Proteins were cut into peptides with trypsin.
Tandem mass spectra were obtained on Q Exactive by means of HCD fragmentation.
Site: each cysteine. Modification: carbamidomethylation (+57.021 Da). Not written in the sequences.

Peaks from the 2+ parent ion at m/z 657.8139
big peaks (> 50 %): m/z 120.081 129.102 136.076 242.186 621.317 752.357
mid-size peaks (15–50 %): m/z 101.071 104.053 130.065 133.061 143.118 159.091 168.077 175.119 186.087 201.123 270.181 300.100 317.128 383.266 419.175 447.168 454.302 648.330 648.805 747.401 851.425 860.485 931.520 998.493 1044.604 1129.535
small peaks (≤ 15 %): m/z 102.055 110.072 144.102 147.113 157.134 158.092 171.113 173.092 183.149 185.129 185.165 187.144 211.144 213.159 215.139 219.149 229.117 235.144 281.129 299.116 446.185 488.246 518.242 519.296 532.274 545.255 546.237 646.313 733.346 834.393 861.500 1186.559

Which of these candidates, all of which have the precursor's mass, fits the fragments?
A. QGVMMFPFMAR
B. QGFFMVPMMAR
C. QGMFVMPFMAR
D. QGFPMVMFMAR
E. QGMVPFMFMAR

The answer is C, QGMFVMPFMAR. The number of matched b and y ions is 5 for A, 4 for B, 9 for C, 4 for D and 6 for E.

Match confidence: confident
What each peak is: y1 (175.119); y5 (621.317); y6 (752.357); y7 (851.425); y8 (998.493); y9 (1129.535); y10 (1186.559); b2 (186.087); b3 (317.128); y7-17 (834.393); b2-18 (168.077); b3-18 (299.116); b3-17 (300.100); b4-18 (446.185); b4-17 (447.168); b5-18 (545.255); b5-17 (546.237); a1 (101.071); a2 (158.092); precursor-18^2+ (648.805); M immonium (104.053); F immonium (120.081)